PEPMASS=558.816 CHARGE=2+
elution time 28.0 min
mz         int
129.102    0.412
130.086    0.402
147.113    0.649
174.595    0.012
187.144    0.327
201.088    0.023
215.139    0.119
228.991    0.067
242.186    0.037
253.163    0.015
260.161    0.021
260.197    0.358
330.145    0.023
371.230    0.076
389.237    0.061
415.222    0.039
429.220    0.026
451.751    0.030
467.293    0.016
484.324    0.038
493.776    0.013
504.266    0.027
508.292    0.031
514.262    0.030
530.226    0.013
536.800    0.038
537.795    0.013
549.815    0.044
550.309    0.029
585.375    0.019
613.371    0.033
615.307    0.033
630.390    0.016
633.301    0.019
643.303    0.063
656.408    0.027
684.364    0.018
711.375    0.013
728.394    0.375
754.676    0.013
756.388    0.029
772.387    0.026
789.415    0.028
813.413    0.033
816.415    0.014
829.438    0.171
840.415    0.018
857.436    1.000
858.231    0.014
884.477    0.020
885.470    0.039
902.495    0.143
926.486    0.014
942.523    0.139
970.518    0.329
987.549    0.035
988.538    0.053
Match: TLLREDELK - 99%
Chemical formula: C48H85N13O17
Calculated monoisotopic mass: 1115.6186 Da
Intensity explained: 88%
Cleavages seen: 8 of 8
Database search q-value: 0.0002
Assignments: b7 857.436, y1 147.113, y1-H2O 129.102, y1-NH3 130.086, b6 728.394, y2 260.197, b8 970.518, a2 187.144, a7 829.438, y7 902.495, a8 942.523, b2 215.139, y3-H2O 371.230, y3 389.237, parent-H2O^2+ 549.815, y7-NH3 885.470, b4 484.324, y2-H2O 242.186, b5 613.371, y8^2+ 508.292, internal LRED 514.262, y7^2+ 451.751, y6 789.415, y4 504.266, y6-NH3 772.387, b7^2+ 429.220, y7-H2O 884.477, a5 585.375, b7-NH3 840.415, b4-NH3 467.293

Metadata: Proteolysis: trypsin. Which instrument and fragmentation? Orbitrap Exploris 480 and HCD.